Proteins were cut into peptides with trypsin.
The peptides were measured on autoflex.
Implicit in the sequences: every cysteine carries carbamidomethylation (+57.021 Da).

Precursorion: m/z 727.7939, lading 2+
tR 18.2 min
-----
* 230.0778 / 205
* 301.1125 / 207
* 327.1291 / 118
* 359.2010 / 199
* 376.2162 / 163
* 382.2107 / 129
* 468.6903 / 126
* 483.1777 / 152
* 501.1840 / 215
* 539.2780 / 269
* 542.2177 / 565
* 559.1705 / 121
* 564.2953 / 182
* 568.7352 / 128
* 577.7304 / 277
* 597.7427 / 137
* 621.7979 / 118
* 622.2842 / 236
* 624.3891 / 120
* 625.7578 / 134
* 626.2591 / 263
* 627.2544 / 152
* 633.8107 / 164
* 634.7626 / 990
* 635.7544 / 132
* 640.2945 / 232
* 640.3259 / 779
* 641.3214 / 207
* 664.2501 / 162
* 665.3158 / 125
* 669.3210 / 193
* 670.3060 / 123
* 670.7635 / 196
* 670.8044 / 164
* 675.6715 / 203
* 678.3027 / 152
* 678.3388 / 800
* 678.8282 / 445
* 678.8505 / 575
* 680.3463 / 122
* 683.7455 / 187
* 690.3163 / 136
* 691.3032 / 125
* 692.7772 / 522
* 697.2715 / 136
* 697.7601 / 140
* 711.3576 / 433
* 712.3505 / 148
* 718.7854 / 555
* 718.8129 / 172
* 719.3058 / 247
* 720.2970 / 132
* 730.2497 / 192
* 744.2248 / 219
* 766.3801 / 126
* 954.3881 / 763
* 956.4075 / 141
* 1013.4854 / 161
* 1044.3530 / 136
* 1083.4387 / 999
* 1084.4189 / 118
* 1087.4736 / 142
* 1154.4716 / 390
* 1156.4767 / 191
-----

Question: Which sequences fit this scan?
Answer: ADGGAEY(ph)ATYQTK - 0.99

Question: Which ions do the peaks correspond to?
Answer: 376.22 y3 | 539.28 y4 | 640.33 y5 | 711.36 y6 | 954.39 y7 | 1083.44 y8 | 542.22 y8 2+ | 1154.47 y9 | 577.73 y9 2+ | 634.76 y11 2+ | 301.11 b4 | 501.18 b6 | 744.22 b7 | 468.69 y7-H2O 2+ | 568.74 y9-H2O 2+ | 597.74 y10-NH3 2+ | 625.76 y11-H2O 2+ | 683.75 y12-NH3 2+ | 483.18 b6-H2O | 718.79 precursor-H2O 2+

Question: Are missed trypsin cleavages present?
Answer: None were missed.

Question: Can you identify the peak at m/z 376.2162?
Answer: That peak, m/z 376.2162, is y3: the last 3 residues (QTK), charge 1+.

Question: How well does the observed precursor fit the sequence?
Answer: theoretical_mz=727.7954; error=-2.1 ppm.

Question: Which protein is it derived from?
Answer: Isoform B of Membrane cofactor protein (CD46, P15529-2), residues 378 to 390 (other genes whose proteins hold it: 1).